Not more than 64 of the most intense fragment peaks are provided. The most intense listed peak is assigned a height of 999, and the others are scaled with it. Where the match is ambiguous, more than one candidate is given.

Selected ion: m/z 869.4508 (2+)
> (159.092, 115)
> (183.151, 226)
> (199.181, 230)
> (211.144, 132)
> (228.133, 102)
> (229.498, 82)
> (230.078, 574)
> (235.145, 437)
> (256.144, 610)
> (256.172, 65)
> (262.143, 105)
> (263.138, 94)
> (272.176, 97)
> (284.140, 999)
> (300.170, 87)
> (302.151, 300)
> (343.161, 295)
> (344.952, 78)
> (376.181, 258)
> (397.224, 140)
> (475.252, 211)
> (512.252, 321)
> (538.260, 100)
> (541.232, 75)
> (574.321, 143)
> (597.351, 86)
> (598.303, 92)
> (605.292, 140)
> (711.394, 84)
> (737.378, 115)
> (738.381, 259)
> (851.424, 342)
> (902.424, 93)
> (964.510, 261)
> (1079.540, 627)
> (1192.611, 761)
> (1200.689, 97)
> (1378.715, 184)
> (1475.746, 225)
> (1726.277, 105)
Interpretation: YVPWIDINYVVNDK 99%
Mods: none
Formula: C83H120N18O23
Error: +5.6 ppm
Intensity explained: 79%
Backbone bonds with an ion: 11 of 13
Neutral mass: 1736.887 Da
Residues the ladder does not order: Y1-V2, D13-K14
Annotation:
> (159.092, 115) Imm-W
> (183.151, 226) unassigned
> (199.181, 230) unassigned
> (211.144, 132) unassigned
> (228.133, 102) internal IN
> (229.498, 82) unassigned
> (230.078, 574) internal ND
> (235.145, 437) a2
> (256.144, 610) internal PW-CO
> (256.172, 65) unassigned
> (262.143, 105) y2
> (263.138, 94) b2
> (272.176, 97) internal WI-CO
> (284.140, 999) internal PW
> (300.170, 87) internal WI
> (302.151, 300) unassigned
> (343.161, 295) internal DIN
> (344.952, 78) unassigned
> (376.181, 258) y3
> (397.224, 140) internal PWI
> (475.252, 211) y4
> (512.252, 321) internal PWID
> (538.260, 100) unassigned
> (541.232, 75) unassigned
> (574.321, 143) y5
> (597.351, 86) unassigned
> (598.303, 92) unassigned
> (605.292, 140) unassigned
> (711.394, 84) unassigned
> (737.378, 115) y6
> (738.381, 259) y12²⁺
> (851.424, 342) y7
> (902.424, 93) unassigned
> (964.510, 261) y8
> (1079.540, 627) y9
> (1192.611, 761) y10
> (1200.689, 97) unassigned
> (1378.715, 184) y11
> (1475.746, 225) y12
> (1726.277, 105) unassigned

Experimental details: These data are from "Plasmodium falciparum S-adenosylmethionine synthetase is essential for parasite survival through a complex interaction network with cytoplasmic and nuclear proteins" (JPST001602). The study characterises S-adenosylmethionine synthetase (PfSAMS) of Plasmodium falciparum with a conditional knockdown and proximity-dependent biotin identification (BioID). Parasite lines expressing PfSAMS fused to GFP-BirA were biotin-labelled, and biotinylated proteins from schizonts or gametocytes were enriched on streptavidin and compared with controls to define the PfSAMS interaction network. Sample details: organism: Plasmodium falciparum; strain: NF54; extract: streptavidin pull-down of biotinylated proteins; method: nanoLC-MS/MS Orbitrap Exploris 480 DDA positive mode. enzyme=trypsin. The fragments were produced by HCD.